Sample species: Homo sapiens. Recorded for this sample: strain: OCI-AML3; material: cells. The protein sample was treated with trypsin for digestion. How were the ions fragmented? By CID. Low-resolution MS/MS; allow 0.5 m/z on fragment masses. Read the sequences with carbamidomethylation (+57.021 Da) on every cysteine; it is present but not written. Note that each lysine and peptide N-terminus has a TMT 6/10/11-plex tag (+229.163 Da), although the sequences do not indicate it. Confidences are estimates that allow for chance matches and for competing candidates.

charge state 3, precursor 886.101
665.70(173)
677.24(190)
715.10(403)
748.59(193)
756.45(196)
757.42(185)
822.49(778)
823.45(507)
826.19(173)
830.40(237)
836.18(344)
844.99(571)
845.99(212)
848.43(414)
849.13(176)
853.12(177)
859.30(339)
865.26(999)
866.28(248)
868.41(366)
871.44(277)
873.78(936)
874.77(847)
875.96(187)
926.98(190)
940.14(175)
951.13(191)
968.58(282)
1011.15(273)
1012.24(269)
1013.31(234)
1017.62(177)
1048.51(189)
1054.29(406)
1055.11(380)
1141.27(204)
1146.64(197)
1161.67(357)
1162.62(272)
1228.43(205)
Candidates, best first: {"FNFLAPELPAVSEFSTSETM(ox)GH": "90%"}
Mods: oxidation on M20
Chemical formula: C117[13C]4H179N26[15N]O38S
Calculated monoisotopic mass: 2655.2730 Da
Intensity explained: 36%
Cleavages seen: 8 of 21
Organism: Homo sapiens
Specificity: one end was not made by the enzyme
Peak labels:
ion	m/z
y6	677.24
y8	865.26
y10	1141.27
y11	1228.43
y14^2	748.59
b5	822.49
b7	1048.51
b8	1161.67
b11^2	715.10
b15^2	940.14
b5 13C	823.45
y8 13C	866.28
b8 13C	1162.62